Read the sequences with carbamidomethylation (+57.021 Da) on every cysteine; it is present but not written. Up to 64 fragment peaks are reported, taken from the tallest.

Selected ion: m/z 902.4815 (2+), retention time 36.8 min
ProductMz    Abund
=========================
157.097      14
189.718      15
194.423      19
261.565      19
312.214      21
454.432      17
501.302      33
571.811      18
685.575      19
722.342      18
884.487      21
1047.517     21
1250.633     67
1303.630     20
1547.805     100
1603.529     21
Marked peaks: y5 501.302, y12 1250.633, y15 +PSL 1547.805
Proposed peptides: {"KQPSLPLSEDAHPSVAK": "60%"}

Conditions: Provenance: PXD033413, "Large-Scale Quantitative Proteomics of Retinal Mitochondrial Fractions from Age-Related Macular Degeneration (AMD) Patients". In terms of species, the sample is from Homo sapiens. Sample details: material: retinal pigment epithelium, organelle-enriched fraction; clinical group: early AMD (Minnesota Grading System stage 2). The digest was prepared with trypsin. The instrument in this experiment was Orbitrap Fusion Lumos.